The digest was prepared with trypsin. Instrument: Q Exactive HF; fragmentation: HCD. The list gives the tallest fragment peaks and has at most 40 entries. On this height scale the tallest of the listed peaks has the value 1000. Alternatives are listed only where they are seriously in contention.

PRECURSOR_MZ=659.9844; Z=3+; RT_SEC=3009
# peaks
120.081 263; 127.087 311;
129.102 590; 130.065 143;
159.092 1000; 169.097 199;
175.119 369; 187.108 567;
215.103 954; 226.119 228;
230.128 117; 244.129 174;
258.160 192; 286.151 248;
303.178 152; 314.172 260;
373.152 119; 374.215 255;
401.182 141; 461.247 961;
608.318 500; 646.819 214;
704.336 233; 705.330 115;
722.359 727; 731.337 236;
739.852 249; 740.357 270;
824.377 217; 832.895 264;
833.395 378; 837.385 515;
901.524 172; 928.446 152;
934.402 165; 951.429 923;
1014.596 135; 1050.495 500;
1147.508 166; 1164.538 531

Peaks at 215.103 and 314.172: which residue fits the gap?
The gap amounts to 99.069; the matching residue is valine (V) at residue mass 99.068.

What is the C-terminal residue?
Arginine [R].

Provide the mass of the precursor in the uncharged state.
(m/z − 1.00728) × 3 = 1976.931 Da.

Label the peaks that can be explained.
120.081 [imm F], 159.092 [imm W], 175.119 [y1+], 187.108 [a2+], 215.103 [b2+], 244.129 [internal DK], 286.151 [y2-NH3+], 303.178 [y2+], 314.172 [b3+], 373.152 [internal WAD], 374.215 [y3+], 401.182 [internal DVW], 461.247 [y4+], 608.318 [y5+], 646.819 [y11++], 704.336 [y12++], 705.330 [y6-NH3+], 722.359 [y6+], 731.337 [y13-NH3++], 739.852 [y13++], 740.357 [y13++ 13C], 824.377 [y14-NH3++], 832.895 [y14++], 833.395 [y14++ 13C], 837.385 [y7+], 928.446 [b8+], 934.402 [y8-NH3+], 951.429 [y8+], 1050.495 [y9+], 1147.508 [y10-NH3+], 1164.538 [y10+]

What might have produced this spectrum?
#1 VDVWADKNVNDNFSAQR, very strong, 99%

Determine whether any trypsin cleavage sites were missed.
missed=1; after K7.

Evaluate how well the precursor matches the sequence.
Theoretical m/z 659.9853; mass error -1.4 ppm.